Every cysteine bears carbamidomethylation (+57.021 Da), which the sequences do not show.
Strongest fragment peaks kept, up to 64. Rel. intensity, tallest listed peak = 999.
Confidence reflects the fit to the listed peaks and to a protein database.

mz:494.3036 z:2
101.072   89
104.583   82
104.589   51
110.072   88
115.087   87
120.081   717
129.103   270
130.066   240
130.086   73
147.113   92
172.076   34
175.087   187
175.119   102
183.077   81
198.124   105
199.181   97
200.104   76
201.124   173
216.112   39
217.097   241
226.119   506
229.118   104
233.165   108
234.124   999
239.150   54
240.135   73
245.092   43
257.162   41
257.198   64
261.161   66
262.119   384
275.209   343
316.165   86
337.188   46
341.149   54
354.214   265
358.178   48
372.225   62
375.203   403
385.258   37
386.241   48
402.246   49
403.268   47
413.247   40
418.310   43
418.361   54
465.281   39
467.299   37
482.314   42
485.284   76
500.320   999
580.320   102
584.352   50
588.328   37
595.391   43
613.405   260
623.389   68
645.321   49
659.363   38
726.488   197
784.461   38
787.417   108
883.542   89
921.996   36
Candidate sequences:
1) NFLIPQKK (confidence 0.99)
Modified residues: none
Elemental formula: C47H78N12O11
Precursor error: +1.4 ppm
Explained intensity: 68%
Backbone bonds with an ion: 6 of 7
Protein match: Large ribosomal subunit protein bL9 (rplI, Q7WL32)
Position in protein: 28-35
Observed mass: 986.593 Da
Peak annotations: 147.113 (y1 +K), 275.209 (y2 +K), 403.268 (y3 +Q), 500.320 (y4 +P), 613.405 (y5 +I), 726.488 (y6 +L), 262.119 (b2 +NF), 375.203 (b3 +L), 129.103 (y1-H2O), 130.086 (y1-NH3), 257.198 (y2-H2O), 385.258 (y3-H2O), 386.241 (y3-NH3), 482.314 (y4-H2O), 245.092 (b2-NH3), 358.178 (b3-NH3), 234.124 (a2), 198.124 (int(PQ-CO)), 226.119 (int(PQ)), 233.165 (int(FL-CO)), 257.162 (int(QK)), 261.161 (int(FL)), 354.214 (int(PQK)), 467.299 (int(IPQK)), 101.072 (Imm-Q), 120.081 (Imm-F)

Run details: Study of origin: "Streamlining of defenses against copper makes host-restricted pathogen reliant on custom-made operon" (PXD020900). organism=Bordetella bronchiseptica. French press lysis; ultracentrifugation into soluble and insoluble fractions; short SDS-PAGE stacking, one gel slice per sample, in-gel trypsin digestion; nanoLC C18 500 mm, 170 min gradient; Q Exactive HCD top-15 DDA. The protease used was trypsin. Mass spectrometer used: Q Exactive.